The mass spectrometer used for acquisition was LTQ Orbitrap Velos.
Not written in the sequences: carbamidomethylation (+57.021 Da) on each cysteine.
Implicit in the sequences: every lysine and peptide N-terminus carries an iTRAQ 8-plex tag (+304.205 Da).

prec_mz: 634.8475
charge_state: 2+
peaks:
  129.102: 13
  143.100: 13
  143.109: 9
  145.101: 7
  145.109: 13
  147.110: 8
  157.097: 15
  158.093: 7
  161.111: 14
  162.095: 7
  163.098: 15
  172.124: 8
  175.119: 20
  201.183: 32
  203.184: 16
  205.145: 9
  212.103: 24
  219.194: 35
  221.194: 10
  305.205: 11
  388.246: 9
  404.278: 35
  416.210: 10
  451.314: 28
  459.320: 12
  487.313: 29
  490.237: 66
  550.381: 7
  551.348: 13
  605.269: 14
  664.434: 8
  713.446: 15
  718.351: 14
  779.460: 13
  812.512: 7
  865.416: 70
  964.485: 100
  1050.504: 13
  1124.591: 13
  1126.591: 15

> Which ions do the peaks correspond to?
175.12: y1 +R; 490.24: y5; 605.27: y6 +D; 718.35: y7 +L; 865.42: y8 +F; 404.28: b1 +V; 551.35: b2 +F; 664.43: b3 +L; 779.46: b4 +D; 158.09: y1-NH3

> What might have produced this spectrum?
VFLDSGNGR - 99%

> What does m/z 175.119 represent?
The signal at m/z 175.119 is annotated y1: the last residue (R), charge 1+.

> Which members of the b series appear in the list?
b1, b2, b3 and b4.